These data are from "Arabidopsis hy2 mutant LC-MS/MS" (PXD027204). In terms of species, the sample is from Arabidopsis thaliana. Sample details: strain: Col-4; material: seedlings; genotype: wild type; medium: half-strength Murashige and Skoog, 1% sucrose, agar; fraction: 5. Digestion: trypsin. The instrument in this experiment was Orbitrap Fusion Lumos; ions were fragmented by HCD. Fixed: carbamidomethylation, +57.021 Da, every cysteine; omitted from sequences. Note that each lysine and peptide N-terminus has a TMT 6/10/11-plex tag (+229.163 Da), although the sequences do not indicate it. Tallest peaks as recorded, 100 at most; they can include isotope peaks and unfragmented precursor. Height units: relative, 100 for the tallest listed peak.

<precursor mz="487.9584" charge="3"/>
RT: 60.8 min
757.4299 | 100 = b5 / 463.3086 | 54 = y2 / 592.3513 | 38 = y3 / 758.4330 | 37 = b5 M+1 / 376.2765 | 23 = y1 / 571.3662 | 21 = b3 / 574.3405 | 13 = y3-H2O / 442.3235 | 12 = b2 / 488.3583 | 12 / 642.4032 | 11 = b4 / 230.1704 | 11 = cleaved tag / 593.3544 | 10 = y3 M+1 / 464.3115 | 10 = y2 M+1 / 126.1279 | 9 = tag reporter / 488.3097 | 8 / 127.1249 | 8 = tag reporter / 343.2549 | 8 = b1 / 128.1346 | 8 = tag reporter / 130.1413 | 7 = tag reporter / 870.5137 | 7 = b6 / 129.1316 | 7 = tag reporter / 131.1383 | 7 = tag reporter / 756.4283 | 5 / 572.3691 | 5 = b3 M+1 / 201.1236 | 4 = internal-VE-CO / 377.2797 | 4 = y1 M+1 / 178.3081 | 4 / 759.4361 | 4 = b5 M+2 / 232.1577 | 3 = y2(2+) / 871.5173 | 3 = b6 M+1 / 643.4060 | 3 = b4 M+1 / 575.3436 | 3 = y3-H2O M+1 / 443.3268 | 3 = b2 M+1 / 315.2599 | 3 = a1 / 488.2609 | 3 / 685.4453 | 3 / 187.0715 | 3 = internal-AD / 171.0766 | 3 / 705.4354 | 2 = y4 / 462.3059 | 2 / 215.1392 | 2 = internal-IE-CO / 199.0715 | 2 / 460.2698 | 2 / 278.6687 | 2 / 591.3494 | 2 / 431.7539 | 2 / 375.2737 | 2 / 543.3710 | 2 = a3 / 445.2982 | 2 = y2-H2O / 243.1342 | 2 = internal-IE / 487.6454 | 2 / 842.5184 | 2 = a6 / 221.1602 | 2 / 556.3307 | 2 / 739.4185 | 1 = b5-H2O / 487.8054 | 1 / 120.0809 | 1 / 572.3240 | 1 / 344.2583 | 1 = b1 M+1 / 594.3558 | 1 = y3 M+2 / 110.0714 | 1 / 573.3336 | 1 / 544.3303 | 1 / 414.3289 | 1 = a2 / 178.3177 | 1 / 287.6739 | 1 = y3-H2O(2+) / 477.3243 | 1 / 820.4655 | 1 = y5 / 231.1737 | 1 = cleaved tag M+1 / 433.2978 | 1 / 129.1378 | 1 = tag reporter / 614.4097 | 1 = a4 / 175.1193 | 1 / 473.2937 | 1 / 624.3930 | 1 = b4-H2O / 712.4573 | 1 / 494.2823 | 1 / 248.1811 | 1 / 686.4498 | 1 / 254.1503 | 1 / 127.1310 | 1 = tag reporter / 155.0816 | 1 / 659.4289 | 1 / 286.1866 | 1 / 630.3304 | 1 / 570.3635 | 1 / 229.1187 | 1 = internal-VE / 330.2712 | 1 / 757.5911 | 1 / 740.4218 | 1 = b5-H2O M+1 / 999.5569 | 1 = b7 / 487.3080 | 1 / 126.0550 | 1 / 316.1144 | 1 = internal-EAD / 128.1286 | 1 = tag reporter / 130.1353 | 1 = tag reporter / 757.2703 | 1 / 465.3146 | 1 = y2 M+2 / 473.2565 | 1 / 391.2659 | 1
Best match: LVEADIESK (prob. 99%)
Chemical formula: C59[13C]8H114N12[15N]2O21
Intensity explained: 85%
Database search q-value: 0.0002
Neutral mass: 1460.853 Da